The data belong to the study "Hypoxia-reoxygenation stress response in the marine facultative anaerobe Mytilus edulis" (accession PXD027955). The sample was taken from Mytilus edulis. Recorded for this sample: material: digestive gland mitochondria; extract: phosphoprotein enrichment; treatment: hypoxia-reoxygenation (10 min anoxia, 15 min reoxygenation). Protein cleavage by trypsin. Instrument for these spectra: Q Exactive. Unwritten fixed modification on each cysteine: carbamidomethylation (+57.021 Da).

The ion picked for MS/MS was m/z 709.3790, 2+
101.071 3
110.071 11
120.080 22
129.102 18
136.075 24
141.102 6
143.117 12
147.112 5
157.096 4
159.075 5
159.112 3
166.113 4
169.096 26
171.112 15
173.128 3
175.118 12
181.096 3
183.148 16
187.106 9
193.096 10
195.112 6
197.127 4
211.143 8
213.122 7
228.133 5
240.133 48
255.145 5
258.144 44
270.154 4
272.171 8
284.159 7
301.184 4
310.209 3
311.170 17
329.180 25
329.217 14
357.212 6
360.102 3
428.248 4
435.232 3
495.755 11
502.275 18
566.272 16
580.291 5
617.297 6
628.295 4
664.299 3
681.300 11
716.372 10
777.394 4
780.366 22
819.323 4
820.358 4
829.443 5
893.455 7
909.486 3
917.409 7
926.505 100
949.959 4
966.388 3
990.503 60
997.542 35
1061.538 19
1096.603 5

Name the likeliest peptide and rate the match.
1. VSAVAPIVDFM(+15.99)PR | 0.99

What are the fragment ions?
926.505 [y8-64]; 990.503 [y8]; 240.133 [b3-18]; 258.144 [b3]; 997.542 [y9-64]; 169.096 [b2-18]; 329.180 [internal SAVA]; 780.366 [y6]; 120.080 [imm. F]; 1061.538 [y9]; 502.275 [y4-64]; 183.148 [internal PI-28]; 566.272 [y4]; 171.112 [internal AV]; 329.217 [a4]; 175.118 [y1]; 143.117 [internal AV-28]; 681.300 [y5]; 495.755 [y8^2+]; 716.372 [y6-64]; 187.106 [b2]; 211.143 [internal PI]; 272.171 [y2]; 893.455 [y7]; 357.212 [b4]; 617.297 [y5-64]; 255.145 [y2-17]; 159.075 [internal SA]; 1096.603 [y10-64]; 428.248 [b5]; 159.112 [a2]; 310.209 [internal PIV]

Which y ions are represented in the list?
y1, y2, y4, y5, y6, y7, y8 and y9.

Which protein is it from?
GPR158/179 extracellular domain-containing protein (MEDL_55765, A0A8S3UBG0), residues 263 to 275.

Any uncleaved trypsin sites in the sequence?
There are none.